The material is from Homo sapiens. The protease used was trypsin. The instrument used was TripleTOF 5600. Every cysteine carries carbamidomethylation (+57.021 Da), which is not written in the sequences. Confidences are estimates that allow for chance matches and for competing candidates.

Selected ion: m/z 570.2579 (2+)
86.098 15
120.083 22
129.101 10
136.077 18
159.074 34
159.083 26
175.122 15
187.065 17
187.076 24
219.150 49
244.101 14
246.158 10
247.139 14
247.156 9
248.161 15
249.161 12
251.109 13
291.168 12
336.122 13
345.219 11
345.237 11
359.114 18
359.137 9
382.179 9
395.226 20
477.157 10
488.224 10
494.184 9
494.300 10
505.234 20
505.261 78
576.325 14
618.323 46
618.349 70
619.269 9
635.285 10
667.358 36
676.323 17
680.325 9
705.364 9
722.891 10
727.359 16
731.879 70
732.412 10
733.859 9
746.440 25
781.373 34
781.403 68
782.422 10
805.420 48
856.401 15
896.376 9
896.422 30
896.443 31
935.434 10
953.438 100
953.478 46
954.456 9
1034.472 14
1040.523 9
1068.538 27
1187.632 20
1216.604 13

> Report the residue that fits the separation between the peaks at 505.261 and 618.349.
For a gap of 113.088, the match is leucine or isoleucine (L/I), with residue mass 113.084.

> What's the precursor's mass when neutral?
Subtract 1.00728 from the m/z and multiply the result by 2: 1138.501 Da.

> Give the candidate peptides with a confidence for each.
DAGDYLCVAR
Confidence: near certain, 99%
Close rivals: none close

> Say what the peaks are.
953.438 [y8+], 505.261 [y4+], 618.349 [y5+], 781.403 [y6+], 159.074 [a2+], 896.422 [y7+], 136.077 [immonium Y], 359.114 [b4+], 175.122 [y1+], 86.098 [immonium L/I], 336.122 [internal-GDY], 345.219 [y3+], 246.158 [y2+], 488.224 [y4-NH3+], 935.434 [y8-H2O+]

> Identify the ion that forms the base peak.
Peak m/z 953.438 -> y8+: the last 8 residues (GDYLCVAR), charge 1+.

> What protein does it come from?
Matrix-remodeling-associated protein 5 (MXRA5, Q9NR99), residues 2215 to 2224.

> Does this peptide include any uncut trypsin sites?
No site was missed.